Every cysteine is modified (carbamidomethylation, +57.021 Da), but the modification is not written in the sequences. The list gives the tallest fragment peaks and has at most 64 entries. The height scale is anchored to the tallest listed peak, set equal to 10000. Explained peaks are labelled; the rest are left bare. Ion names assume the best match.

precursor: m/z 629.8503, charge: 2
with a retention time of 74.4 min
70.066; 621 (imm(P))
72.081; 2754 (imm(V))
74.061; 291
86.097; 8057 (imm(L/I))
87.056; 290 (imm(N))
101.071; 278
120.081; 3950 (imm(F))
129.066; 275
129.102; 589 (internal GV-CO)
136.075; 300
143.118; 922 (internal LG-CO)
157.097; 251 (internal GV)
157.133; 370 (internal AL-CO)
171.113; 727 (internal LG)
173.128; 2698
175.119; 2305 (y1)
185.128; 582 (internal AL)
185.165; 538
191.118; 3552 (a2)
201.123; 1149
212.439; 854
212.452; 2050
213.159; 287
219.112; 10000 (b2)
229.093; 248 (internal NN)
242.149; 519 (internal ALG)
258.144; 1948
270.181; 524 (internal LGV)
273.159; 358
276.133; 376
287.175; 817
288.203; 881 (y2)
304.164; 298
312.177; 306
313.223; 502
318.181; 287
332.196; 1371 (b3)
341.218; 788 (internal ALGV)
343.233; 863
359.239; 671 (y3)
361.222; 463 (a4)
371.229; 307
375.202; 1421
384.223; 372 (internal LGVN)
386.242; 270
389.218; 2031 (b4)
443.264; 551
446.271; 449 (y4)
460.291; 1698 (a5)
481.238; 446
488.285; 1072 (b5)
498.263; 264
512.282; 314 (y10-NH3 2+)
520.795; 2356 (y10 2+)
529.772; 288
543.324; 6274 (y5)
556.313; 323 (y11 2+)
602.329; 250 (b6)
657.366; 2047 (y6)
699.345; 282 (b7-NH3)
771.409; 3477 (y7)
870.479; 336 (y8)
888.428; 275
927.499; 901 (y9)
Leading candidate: FALGVNNPSALR (prob. 99%)
Mods: none; Error: +2.4 ppm; Matched intensity: 77%; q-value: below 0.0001; Source protein: Transitional endoplasmic reticulum ATPase (CNAG_04851, J9VXL1); Precursor neutral mass: 1257.686 Da

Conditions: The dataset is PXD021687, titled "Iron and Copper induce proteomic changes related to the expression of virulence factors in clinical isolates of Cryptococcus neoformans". Sampled organism(s): Cryptococcus neoformans VNI. Experimental condition: strain: clinical isolate 2807 (VNI); material: cytoplasmic protein extract of yeast cells; medium: minimal medium. Protease for the digest: trypsin. The spectra were recorded on Q Exactive HF.